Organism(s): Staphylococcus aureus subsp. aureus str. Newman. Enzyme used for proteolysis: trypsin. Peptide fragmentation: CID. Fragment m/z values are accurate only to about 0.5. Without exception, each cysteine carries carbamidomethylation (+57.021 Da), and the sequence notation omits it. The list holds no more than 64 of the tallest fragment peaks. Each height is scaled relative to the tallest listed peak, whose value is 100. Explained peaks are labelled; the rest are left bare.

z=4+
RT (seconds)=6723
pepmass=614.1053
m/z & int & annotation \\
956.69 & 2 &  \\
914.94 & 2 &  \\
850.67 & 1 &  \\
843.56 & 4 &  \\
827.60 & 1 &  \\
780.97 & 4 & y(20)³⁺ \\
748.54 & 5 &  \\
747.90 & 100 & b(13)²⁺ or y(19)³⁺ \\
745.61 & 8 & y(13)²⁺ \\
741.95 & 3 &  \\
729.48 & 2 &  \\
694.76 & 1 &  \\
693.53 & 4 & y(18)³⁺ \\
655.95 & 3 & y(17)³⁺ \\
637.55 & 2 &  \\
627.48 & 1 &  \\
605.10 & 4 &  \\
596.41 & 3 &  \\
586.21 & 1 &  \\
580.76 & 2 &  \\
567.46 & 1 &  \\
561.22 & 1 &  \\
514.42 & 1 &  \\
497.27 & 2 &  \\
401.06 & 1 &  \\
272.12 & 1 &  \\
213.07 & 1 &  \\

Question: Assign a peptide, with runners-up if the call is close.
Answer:
* LVYIK[+8.0142]EPITDLSLENIQAHLK[+8.0142] (99%)